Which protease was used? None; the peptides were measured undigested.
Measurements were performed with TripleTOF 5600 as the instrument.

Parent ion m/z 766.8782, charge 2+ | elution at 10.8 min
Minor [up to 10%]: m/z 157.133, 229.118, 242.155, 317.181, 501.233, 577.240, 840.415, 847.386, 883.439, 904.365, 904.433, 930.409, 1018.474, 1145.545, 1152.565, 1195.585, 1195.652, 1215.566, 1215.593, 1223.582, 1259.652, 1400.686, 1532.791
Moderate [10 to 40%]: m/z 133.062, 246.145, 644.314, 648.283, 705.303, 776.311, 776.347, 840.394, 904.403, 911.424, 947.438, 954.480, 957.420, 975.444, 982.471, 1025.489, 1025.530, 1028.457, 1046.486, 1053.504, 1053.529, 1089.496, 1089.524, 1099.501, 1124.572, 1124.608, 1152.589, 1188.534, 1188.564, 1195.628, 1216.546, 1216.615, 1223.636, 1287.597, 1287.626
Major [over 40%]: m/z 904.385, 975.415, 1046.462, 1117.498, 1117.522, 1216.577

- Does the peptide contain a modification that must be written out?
  Yes, this peptide has oxidation on M5.

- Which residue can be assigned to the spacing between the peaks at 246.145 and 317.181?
  Observed 71.036, residue mass 71.037, matched to alanine (A).

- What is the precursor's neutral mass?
  The calculation (m/z − 1.00728) × 2 returns 1531.742 Da.

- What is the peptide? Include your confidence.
  ASRDM[+15.9949]AGAQAAAVALN
Confidence: 99%

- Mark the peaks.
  {"133.062": "y1", "229.118": "y2-NH3", "246.145": "y2", "317.181": "y3", "577.240": "b5", "644.314": "b14^2", "648.283": "b6", "705.303": "b7", "776.347": "b8", "840.394": "b9-CH4SO", "904.403": "b9", "947.438": "a10", "957.420": "b10-H2O", "975.444": "b10", "982.471": "b11-CH4SO", "1018.474": "a11", "1028.457": "b11-H2O", "1046.462": "b11", "1053.504": "b12-CH4SO", "1099.501": "b12-H2O", "1117.498": "b12", "1216.577": "b13", "1287.597": "b14", "1400.686": "b15"}

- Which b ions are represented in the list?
  b5, b6, b7, b8, b9, b10, b11, b12, b13, b14 and b15.